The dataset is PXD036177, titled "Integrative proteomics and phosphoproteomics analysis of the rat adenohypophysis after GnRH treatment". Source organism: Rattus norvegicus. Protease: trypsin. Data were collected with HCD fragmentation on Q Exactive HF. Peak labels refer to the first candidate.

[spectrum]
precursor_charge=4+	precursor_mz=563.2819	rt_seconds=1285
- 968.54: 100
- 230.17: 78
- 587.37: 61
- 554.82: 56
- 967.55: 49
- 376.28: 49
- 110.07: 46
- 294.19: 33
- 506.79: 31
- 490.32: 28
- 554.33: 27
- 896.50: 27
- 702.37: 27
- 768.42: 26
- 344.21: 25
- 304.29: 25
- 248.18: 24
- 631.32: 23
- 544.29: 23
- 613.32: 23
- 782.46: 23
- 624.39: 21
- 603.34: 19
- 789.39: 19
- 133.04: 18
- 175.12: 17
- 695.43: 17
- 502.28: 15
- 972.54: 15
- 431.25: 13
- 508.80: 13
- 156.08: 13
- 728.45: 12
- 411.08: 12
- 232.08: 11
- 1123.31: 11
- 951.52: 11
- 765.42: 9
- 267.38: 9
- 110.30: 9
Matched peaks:
ion	m/z
y(1)	376.28
y(2)	490.32
y(3)	587.37
y(3)^2+	294.19
b(1)	344.21
b(3)	544.29
b(4)	631.32
b(5)	702.37
b(6)	789.39
b(4)-H2O	613.32
immonium C(cam)	133.04
tag ion	230.17
First choice: (tmt)-NEASASQC(cam)IAC(cam)QNPNK(tmt) (confidence 99%)
Mods: a TMT 6/10/11-plex tag on the N-terminus, carbamidomethylation on C8, carbamidomethylation on C11 and a TMT 6/10/11-plex tag on K16 | Molecular formula: C85[13C]8H154N26[15N]2O32S2 | Calculated monoisotopic mass: 2249.0934 Da | Precursor mass error: +2.2 ppm | Intensity explained: 38% | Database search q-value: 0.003 | Measured neutral mass: 2249.098 Da | Stretches of unproven order: E2-A3, Q7-N13